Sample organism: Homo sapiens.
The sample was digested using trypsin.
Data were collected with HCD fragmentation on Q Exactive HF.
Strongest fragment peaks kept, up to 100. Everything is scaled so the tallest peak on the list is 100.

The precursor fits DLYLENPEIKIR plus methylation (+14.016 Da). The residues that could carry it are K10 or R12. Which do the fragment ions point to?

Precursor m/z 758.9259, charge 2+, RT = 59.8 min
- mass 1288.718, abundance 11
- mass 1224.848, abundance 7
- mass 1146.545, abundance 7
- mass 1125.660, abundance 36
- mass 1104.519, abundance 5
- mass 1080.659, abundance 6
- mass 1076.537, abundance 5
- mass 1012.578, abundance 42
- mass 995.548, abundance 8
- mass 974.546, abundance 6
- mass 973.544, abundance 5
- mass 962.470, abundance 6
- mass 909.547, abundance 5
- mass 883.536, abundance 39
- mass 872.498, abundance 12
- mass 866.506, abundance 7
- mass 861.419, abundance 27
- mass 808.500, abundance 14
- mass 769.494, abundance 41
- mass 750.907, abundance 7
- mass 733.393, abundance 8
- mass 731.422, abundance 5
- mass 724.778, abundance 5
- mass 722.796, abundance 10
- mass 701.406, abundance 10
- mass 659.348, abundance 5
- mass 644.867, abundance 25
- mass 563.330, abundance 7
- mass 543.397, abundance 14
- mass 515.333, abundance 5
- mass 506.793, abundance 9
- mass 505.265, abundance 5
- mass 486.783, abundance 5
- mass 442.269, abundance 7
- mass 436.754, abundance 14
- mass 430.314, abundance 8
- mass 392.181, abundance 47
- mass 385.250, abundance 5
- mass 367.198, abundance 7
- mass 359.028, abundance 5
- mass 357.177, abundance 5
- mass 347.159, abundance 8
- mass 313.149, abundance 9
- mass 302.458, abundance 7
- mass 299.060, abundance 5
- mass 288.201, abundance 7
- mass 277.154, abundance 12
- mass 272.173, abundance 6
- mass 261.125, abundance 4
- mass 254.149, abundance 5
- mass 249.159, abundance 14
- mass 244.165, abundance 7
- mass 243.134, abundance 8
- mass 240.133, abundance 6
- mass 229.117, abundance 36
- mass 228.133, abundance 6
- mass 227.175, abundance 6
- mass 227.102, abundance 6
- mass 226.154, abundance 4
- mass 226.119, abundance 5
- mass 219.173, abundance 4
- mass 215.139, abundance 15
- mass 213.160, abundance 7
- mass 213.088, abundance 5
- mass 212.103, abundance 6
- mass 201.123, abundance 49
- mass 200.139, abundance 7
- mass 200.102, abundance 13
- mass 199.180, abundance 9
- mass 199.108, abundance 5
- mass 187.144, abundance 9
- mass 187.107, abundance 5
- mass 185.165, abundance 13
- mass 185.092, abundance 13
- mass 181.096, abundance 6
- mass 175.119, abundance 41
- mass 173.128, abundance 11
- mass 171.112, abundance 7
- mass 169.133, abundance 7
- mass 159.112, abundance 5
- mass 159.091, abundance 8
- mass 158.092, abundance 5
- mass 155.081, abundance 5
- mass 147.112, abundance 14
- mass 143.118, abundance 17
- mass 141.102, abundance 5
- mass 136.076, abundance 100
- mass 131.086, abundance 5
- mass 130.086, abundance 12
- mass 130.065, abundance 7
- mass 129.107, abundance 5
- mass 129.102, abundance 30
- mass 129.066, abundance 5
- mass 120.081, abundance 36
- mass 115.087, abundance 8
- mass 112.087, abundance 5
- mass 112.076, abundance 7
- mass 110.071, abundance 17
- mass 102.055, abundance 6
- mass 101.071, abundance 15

DLYLENPEIK(me)IR, with K10 as the site. Placement on K10 fits y1 at 175.119 and y2 at 288.201; placement on R12 does not.

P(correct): 90%
Interpreted peaks:
E immonium	102.055
R-NH3 immonium	112.087
Y immonium	136.076
y1-NH3	158.092
y1	175.119
int. PE-CO	199.108
a2	201.123
int. NP	212.103
int. LE-CO	215.139
int. PE	227.102
b2	229.117
int. LE	243.134
int. LY-CO	249.159
int. LY	277.154
y2	288.201
int. LEN	357.177
y6^2	385.250
b3	392.181
y3	430.314
y7^2	442.269
b4	505.265
y8^2	506.793
y4	543.397
y9^2	563.330
y10^2	644.867
y11^2	701.406
y6	769.494
y7-NH3	866.506
y7	883.536
y8-NH3	995.548
y8	1012.578
y9	1125.660
y10	1288.718